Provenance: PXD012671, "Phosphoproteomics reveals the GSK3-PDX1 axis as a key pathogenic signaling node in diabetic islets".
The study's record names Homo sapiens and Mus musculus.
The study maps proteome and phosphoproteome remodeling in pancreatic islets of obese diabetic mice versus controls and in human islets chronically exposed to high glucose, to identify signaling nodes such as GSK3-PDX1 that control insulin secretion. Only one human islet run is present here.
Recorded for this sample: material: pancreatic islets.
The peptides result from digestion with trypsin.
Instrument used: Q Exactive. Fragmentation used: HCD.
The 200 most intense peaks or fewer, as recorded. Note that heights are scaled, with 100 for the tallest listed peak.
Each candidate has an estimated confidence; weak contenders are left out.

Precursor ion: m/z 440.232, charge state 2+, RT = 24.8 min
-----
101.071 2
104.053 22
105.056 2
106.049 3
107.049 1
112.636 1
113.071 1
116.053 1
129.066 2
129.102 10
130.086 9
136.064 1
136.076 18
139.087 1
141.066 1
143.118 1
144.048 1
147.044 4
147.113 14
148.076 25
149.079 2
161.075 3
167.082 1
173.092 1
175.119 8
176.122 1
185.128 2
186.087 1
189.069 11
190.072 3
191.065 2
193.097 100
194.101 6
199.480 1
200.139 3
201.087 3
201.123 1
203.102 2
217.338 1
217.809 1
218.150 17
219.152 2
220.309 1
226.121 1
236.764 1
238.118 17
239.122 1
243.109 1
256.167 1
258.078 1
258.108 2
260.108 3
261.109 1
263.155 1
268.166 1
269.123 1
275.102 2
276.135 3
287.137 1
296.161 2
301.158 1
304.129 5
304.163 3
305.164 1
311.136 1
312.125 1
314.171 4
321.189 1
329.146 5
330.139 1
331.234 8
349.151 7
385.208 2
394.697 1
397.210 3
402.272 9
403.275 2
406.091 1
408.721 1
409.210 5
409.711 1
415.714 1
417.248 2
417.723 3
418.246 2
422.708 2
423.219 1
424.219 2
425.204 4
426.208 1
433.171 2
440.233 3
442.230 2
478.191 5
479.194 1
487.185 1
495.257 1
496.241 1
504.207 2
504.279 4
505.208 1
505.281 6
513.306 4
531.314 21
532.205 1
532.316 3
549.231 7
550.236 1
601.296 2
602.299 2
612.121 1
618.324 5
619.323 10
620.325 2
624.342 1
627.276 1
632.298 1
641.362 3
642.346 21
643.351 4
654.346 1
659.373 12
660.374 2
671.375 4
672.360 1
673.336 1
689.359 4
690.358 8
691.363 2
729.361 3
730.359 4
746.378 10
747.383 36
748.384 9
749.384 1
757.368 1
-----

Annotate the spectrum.
immonium Q 101.071
y1-H2O 129.102
y1-NH3 130.086
immonium Y 136.076
y1 147.113
int EA-CO 173.092
int AL 185.128
a1 193.097
a1+i 194.101
y2-H2O 200.139
int EA 201.087
y2-NH3 201.123
y2 218.150
y2+i 219.152
int ALA 256.167
int QE 258.108
int EAL-H2O 296.161
int QEA-H2O 311.136
int EAL 314.171
y6-H2O²⁺ 321.189
int QEA 329.146
y3 331.234
b2 349.151
int EALA 385.208
y4 402.272
y4+i 403.275
p²⁺ 440.233
int QEAL 442.230
b3 478.191
b3+i 479.194
y5-H2O 513.306
y5 531.314
b4-NH3 532.205
y5+i 532.316
b4 549.231
b4+i 550.236
y6-H2O 641.362
y6-NH3 642.346
y6-NH3+i 643.351
y6 659.373
y6+i 660.374

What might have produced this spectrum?
(cam)-YQEALAK (90%)

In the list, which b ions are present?
b2, b3 and b4.

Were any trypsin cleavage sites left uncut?
No site was missed.

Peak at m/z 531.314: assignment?
m/z 531.314 corresponds to y5, i.e. the last 5 residues (EALAK), charge 1+.

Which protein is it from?
Superoxide dismutase [Mn], mitochondrial (SOD2, P04179, Homo sapiens), residues 69 to 75.